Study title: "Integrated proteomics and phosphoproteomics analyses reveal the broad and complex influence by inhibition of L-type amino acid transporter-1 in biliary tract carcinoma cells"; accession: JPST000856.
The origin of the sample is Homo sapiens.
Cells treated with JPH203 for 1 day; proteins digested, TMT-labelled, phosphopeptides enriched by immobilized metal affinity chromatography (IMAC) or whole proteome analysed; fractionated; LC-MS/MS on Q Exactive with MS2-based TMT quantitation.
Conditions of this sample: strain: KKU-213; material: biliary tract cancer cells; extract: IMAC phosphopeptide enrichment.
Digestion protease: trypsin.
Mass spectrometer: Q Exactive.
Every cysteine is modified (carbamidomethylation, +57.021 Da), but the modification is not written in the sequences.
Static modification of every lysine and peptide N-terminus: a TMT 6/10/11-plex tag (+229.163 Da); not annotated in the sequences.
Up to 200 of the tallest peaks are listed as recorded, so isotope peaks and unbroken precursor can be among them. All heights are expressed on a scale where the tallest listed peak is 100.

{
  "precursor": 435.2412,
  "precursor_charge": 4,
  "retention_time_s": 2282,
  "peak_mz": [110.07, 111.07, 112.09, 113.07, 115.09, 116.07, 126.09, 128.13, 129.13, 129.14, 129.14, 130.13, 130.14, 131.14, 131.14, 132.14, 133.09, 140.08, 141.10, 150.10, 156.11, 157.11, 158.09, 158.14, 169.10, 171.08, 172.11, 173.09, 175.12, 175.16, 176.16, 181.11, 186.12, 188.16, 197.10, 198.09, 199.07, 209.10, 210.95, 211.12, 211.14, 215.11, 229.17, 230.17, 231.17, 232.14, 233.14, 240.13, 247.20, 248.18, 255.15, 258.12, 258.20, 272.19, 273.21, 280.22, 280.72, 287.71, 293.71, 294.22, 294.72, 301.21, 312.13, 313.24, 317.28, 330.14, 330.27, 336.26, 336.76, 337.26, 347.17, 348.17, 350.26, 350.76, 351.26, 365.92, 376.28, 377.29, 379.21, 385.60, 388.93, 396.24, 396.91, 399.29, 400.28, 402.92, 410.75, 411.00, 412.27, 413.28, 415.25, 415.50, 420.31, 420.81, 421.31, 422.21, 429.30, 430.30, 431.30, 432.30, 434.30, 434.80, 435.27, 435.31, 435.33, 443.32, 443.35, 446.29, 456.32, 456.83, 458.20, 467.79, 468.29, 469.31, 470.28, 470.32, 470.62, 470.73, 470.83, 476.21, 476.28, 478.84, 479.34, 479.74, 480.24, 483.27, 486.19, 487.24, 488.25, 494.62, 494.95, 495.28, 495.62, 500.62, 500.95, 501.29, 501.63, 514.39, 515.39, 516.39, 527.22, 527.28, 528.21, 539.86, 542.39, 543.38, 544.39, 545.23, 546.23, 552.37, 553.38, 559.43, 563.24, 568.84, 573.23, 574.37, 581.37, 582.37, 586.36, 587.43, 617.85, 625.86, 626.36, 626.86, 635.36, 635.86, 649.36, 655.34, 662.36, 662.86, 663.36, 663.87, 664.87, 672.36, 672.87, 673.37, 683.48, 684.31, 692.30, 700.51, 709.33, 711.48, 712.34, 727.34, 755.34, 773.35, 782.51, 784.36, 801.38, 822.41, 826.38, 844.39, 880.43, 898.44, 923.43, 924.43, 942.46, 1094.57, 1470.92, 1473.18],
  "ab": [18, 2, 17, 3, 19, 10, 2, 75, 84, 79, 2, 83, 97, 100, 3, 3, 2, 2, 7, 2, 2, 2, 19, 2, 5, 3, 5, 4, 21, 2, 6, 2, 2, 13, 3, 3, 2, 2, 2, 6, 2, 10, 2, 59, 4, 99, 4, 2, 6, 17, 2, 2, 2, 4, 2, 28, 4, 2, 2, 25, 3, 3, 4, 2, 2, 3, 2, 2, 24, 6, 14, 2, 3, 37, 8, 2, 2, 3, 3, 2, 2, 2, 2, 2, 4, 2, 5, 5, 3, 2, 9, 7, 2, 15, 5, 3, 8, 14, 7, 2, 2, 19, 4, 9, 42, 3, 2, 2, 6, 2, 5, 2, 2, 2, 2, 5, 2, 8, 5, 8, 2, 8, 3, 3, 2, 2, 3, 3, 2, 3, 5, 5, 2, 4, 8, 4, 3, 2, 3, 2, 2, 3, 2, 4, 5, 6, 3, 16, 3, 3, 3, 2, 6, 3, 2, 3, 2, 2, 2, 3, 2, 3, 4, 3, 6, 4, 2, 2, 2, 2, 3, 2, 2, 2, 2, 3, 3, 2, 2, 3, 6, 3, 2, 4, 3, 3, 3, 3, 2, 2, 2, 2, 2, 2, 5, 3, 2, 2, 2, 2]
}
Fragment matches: 175.12 y1, 232.14 y2, 347.17 y3, 476.21 y4, 587.43 b1, 294.22 b1^2, 700.51 b2, 350.76 b2^2, 399.29 b3^2, 470.32 b5^2, 365.92 b6^3, 157.11 y1-H2O, 158.09 y1-NH3, 215.11 y2-NH3, 330.14 y3-NH3, 458.20 y4-H2O, 545.23 y5-H3PO4, 422.21 y8-H3PO4^2, 470.73 y9-H3PO4^2, 527.28 y10-H3PO4^2, 683.48 b2-NH3, 539.86 b6-NH3^2, 559.43 a1, 410.75 precursor-H3PO4^4, 240.13 int PAA, 396.24 int PAAR, 112.09 immonium R-NH3, 230.17 whole tag, 128.13 tag reporter, 129.13 tag reporter, 129.14 tag reporter, 129.14 tag reporter, 130.13 tag reporter, 130.14 tag reporter, 131.14 tag reporter, 131.14 tag reporter, 132.14 tag reporter+i, 231.17 whole tag+i, 233.14 y2+i, 294.72 b1^2+i, 348.17 y3+i, 351.26 b2^2+i, 411.00 precursor-H3PO4^4+i, 470.83 b5^2+i, 546.23 y5-H3PO4+i
Peptide matches: {"KLPAARS[Phospho]EDGR": "high"}
Modified residues: phosphorylation on S7
Calculated monoisotopic mass: 1736.9340 Da
Precursor mass error: +1.0 ppm
Intensity explained: 59%
Source protein: 1-phosphatidylinositol 4,5-bisphosphate phosphodiesterase delta-3 (PLCD3, Q8N3E9)
Taxon: Homo sapiens
Measured neutral mass: 1736.936 Da